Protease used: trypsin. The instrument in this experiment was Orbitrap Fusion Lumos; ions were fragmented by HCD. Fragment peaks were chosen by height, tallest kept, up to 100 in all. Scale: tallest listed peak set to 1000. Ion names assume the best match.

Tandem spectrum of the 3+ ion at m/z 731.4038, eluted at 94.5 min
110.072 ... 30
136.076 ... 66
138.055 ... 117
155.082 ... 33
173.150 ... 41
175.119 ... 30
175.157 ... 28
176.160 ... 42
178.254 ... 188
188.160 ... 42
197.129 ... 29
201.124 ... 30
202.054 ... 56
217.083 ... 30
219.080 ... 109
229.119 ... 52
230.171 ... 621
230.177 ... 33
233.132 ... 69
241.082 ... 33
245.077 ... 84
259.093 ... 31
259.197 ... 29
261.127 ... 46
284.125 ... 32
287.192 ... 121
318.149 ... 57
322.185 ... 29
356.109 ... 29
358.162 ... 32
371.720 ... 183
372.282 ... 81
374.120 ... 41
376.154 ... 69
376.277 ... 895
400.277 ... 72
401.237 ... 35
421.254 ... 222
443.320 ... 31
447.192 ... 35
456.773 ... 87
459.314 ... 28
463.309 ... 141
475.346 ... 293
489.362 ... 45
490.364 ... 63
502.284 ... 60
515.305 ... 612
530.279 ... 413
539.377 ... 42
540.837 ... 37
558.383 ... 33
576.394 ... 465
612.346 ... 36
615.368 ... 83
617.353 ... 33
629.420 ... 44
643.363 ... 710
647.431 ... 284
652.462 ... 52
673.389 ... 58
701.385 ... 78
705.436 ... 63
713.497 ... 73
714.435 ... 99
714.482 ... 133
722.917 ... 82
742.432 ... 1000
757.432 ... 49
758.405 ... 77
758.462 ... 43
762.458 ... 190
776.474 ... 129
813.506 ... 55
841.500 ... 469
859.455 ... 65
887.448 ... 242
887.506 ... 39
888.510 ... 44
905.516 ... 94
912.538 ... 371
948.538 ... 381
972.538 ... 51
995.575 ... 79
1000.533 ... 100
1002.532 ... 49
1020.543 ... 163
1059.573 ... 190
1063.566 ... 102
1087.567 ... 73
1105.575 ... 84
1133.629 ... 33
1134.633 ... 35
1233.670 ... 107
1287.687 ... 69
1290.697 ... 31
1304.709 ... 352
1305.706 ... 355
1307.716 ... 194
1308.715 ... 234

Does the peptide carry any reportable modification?
The answer is yes: a TMT 6/10/11-plex tag on the N-terminus, oxidation on M8 and a TMT 6/10/11-plex tag on K16.

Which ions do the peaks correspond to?
376.277 y1 +K[TMT6plex], 475.346 y2 +V, 576.394 y3 +T, 647.431 y4 +A, 776.474 y5 +E, 905.516 y6 +E, 1020.543 y7 +D, 1133.629 y8 +I, 401.237 b2 +[TMT6plex]-NG, 530.279 b3 +E, 643.363 b4 +I, 742.432 b5 +V, 841.500 b6 +V, 912.538 b7 +A, 1059.573 b8 +M[Oxidation], 1287.687 b10 +ID, 558.383 y3-18, 629.420 y4-18, 758.462 y5-18, 887.506 y6-18, 1002.532 y7-18, 995.575 b8-64, 502.284 a3, 615.368 a4, 714.435 a5, 813.506 a6, 201.124 internal TV, 217.083 internal DE-28, 219.080 internal AM[Oxidation], 229.119 internal ID, 233.132 internal M[Oxidation]I-28, 241.082 internal EE-18, 245.077 internal DE, 259.093 internal EE, 261.127 internal M[Oxidation]I, 318.149 internal VAM[Oxidation], 356.109 internal DEE-18, 358.162 internal IDE, 374.120 internal DEE, 376.154 internal M[Oxidation]ID, 447.192 internal AM[Oxidation]ID, 230.171 cleaved tag, 888.510 y6-18 isotope, 1134.633 y8 isotope

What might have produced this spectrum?
[TMT6plex]-NGEIVVAM[Oxidation]IDEEATVK[TMT6plex] [99%]